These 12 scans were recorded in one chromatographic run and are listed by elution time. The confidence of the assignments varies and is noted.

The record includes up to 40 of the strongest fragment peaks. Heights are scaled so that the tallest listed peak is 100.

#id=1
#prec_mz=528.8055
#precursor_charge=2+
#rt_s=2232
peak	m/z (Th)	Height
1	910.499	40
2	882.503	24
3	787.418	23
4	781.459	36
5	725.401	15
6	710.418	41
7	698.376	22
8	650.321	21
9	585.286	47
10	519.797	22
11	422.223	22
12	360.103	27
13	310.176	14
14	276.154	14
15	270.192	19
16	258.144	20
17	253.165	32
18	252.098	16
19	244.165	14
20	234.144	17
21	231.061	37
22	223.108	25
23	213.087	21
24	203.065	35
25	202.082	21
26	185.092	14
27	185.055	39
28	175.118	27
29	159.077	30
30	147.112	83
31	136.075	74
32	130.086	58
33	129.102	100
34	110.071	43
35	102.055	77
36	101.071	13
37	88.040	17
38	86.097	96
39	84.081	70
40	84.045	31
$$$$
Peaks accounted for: 147.112 y1 +K, 276.154 y2 +E, 787.418 y7, 270.192 b2 +IR, 710.418 b6, 781.459 b7 +A, 910.499 b8 +E, 129.102 y1-H2O, 130.086 y1-NH3, 258.144 y2-H2O, 253.165 b2-NH3, 882.503 a8, 519.797 parent-H2O^2, 84.045 Imm-E-H2O, 84.081 Imm-K-NH3, 86.097 Imm-L/I, 102.055 Imm-E
Putative peptide: IRPLTEAEK
How sure: likely

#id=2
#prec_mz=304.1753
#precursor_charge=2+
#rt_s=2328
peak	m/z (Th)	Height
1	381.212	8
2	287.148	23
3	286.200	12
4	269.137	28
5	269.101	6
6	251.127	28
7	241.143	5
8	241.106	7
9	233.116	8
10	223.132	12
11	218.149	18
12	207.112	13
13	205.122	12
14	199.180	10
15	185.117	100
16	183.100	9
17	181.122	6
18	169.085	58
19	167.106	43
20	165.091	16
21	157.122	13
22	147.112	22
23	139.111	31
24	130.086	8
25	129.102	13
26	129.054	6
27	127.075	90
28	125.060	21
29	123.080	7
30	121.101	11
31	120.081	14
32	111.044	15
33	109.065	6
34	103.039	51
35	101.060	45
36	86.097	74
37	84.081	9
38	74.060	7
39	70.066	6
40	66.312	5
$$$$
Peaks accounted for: none
Putative peptide: unknown

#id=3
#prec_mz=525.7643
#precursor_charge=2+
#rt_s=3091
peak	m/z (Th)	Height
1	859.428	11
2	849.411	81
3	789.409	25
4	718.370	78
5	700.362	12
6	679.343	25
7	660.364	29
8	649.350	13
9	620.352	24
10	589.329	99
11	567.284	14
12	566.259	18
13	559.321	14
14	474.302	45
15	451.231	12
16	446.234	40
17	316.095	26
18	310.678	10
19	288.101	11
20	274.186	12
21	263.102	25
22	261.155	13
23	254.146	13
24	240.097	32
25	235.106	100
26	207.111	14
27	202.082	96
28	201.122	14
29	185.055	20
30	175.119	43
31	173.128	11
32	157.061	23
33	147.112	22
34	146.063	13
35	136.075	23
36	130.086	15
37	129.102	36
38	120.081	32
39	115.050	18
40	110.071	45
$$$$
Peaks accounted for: 147.112 y1 +K, 566.259 y5, 679.343 y6 +I, 129.102 y1-H2O, 130.086 y1-NH3
Putative peptide: NGSLIC(cam)TASK
How sure: likely

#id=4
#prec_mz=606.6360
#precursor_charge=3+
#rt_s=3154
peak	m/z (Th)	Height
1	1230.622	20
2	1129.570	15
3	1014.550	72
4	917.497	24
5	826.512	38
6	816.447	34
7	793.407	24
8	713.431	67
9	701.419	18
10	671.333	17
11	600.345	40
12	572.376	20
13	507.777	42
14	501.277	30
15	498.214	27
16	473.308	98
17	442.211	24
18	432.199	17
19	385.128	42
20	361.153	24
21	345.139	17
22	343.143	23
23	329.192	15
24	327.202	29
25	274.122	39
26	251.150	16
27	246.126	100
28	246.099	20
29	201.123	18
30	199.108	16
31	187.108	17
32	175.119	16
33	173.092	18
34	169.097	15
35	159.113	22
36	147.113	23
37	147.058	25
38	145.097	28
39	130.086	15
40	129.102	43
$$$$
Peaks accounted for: none
Putative peptide: not identified

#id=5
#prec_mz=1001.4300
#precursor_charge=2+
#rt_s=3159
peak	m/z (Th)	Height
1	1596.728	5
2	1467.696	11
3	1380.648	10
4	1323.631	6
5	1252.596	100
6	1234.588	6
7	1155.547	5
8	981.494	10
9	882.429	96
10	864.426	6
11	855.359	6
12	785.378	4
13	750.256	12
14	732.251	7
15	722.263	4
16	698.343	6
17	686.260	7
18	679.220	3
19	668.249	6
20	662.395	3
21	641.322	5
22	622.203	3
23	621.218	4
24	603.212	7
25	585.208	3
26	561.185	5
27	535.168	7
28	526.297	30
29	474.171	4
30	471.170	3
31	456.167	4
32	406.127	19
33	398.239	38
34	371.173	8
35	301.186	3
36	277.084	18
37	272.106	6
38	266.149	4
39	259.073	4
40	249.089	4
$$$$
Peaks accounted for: 1467.696 y12, 1596.728 y13 +E, 277.084 b2 +M(ox)E, 406.127 b3 +E, 535.168 b4 +E, 259.073 b2-H2O, 471.170 b4-CH4SO, 249.089 a2
Putative peptide: M(ox)EEEINYDSQTM(ox)NIPR
How sure: toss-up

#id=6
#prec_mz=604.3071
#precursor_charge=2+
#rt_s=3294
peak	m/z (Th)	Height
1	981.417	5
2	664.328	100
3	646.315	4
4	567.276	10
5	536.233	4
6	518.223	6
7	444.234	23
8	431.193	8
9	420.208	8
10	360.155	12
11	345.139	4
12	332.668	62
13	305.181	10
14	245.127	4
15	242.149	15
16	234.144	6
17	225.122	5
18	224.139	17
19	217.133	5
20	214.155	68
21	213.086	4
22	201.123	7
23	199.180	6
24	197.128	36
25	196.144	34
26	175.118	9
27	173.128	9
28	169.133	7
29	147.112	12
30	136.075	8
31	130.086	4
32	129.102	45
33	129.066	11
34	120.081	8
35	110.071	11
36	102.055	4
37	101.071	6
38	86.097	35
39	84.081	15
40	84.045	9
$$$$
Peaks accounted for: none
Putative peptide: unidentified

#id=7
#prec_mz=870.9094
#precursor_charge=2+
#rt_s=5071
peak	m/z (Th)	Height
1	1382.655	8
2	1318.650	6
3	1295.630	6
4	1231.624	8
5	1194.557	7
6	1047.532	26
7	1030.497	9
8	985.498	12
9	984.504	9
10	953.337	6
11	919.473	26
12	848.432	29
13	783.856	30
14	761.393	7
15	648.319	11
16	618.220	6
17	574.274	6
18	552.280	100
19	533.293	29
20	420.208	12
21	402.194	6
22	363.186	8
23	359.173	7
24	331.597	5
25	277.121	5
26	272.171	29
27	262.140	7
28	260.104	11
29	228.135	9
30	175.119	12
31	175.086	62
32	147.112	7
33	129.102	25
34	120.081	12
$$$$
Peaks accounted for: none
Putative peptide: no confident match

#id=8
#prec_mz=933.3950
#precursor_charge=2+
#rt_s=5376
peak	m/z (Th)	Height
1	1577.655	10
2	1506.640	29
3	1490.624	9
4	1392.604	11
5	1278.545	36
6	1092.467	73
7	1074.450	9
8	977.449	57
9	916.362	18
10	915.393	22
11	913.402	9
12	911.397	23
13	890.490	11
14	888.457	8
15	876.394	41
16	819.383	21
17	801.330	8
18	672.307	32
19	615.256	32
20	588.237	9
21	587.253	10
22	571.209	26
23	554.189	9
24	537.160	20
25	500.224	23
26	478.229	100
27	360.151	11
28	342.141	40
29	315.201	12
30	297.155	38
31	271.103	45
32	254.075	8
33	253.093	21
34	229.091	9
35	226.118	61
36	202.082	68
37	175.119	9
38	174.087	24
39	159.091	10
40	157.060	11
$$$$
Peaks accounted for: none
Putative peptide: no peptide assigned

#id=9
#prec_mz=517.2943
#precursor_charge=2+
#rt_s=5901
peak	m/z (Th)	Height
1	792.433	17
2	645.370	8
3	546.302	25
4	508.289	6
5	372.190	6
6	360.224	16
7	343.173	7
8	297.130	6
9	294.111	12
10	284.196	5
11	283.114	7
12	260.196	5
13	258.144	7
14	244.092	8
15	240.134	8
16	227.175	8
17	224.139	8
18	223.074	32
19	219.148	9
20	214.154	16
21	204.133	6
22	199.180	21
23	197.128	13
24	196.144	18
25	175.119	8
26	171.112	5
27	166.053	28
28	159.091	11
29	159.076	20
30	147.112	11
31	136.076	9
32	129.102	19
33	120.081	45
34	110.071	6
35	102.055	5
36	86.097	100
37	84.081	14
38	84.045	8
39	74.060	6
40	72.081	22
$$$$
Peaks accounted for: none
Putative peptide: no reliable match

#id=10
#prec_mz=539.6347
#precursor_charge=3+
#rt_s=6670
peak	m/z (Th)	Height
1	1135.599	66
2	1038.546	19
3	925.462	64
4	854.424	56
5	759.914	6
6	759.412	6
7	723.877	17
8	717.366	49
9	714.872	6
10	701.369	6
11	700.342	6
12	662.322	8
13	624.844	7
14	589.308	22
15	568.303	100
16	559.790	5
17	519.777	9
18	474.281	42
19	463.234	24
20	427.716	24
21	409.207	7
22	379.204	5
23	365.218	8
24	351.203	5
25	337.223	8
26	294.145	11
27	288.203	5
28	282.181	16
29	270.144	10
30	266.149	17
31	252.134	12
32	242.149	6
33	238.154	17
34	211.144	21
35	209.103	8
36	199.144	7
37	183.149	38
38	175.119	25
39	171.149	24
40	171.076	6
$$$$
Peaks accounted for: none
Putative peptide: no reliable match

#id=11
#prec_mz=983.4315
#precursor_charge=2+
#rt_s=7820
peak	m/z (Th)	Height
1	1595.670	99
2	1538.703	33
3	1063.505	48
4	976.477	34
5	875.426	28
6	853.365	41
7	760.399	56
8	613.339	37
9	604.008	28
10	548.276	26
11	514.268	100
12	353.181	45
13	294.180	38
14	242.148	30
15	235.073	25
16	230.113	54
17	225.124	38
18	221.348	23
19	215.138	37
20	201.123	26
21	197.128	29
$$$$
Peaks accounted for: none
Putative peptide: no peptide assigned

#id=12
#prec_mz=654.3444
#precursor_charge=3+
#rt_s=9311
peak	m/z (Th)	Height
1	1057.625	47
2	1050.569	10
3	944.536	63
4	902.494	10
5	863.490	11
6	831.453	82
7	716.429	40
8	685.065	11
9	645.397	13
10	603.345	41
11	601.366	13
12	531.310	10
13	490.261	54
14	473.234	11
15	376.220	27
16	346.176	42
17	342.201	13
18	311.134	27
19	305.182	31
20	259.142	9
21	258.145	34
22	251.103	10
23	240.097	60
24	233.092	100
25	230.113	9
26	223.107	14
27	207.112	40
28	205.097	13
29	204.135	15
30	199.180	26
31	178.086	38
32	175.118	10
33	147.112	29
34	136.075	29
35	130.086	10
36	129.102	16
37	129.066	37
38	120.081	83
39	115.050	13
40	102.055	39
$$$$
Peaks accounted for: 175.118 y1 +R, 490.261 y4 +DVT, 603.345 y5 +I, 716.429 y6 +L, 944.536 y8 +EV, 258.145 b5^2, 259.142 y2-NH3, 473.234 y4-NH3, 342.201 int EVL, 102.055 Imm-E
Putative peptide: SELGKDTASQEVLIDVTR
How sure: very likely
Mods: none
From protein: Ral GTPase activating protein, alpha subunit 1 (Ralgapa1, A0A2I3BRX9)
Position in protein: 909-926

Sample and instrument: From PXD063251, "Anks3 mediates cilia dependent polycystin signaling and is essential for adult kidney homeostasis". The sample under study is from Mus musculus. Recorded for this sample: strain: Pkd1 flox/flox; Pax8rtTA; TetOCre; material: primary kidney cell culture; extract: anti-Anks3 immunoprecipitate, 75 kDa gel band. The proteins underwent trypsin digestion. The mass spectrometer was Q Exactive Plus.